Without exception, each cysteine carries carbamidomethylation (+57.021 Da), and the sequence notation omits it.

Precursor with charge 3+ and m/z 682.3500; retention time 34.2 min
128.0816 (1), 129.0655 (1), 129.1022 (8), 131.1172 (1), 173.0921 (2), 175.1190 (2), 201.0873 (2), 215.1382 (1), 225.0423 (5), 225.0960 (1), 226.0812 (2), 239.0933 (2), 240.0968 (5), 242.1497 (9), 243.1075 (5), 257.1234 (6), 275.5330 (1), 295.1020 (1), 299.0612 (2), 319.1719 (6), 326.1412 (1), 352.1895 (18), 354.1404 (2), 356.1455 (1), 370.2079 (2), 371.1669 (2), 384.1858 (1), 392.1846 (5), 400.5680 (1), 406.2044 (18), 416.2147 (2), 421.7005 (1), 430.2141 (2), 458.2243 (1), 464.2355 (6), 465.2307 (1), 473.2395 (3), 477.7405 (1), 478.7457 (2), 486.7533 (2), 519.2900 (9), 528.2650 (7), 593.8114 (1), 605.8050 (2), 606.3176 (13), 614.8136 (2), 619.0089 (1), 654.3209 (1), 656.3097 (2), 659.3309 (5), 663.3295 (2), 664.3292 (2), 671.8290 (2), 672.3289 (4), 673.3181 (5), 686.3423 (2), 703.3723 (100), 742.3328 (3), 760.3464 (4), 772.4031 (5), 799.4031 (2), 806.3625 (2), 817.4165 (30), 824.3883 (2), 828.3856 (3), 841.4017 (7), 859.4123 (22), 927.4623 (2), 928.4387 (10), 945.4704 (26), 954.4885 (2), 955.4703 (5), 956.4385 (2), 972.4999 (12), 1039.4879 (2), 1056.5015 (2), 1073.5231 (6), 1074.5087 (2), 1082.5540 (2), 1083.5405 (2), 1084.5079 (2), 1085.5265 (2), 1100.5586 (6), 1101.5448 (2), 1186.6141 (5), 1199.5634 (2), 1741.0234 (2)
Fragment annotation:
  175.1190 y(1) +R
  319.1719 y(3) +GS
  406.2044 y(4) +S
  519.2900 y(5) +L
  606.3176 y(6) +S
  703.3723 y(7) +P
  352.1895 y(7)^2
  817.4165 y(8) +N
  945.4704 y(9) +Q
  473.2395 y(9)^2
  1073.5231 y(10) +Q
  1186.6141 y(11) +L
  593.8114 y(11)^2
  201.0873 b(2) +AE
  458.2243 b(4) +KE
  673.3181 b(6) +NT
  760.3464 b(7) +S
  859.4123 b(8) +V
  430.2141 b(8)^2
  972.4999 b(9) +L
  486.7533 b(9)^2
  1100.5586 b(10) +Q
  614.8136 b(11)^2 +Q
  671.8290 b(12)^2 +N
  686.3423 y(7)-NH3
  799.4031 y(8)-H2O
  927.4623 y(9)-H2O
  928.4387 y(9)-NH3
  464.2355 y(9)-H2O^2
  1056.5015 y(10)-NH3
  528.2650 y(10)-H2O^2
  742.3328 b(7)-H2O
  841.4017 b(8)-H2O
  421.7005 b(8)-NH3^2
  954.4885 b(9)-H2O
  955.4703 b(9)-NH3
  1082.5540 b(10)-H2O
  1083.5405 b(10)-NH3
  605.8050 b(11)-H2O^2
  173.0921 a(2)
  242.1497 int(LQ)
  243.1075 int(QN)
  257.1234 int(QQ)
  370.2079 int(LQQ)
  371.1669 int(QQN)
Suggested sequence: AEKENTSVLQQNPSLSGSR
How sure: almost certain
Formula: C83H141N27O33; Observed mass: 2044.028 Da

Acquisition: The material is from Homo sapiens. Fragmentation was carried out by HCD.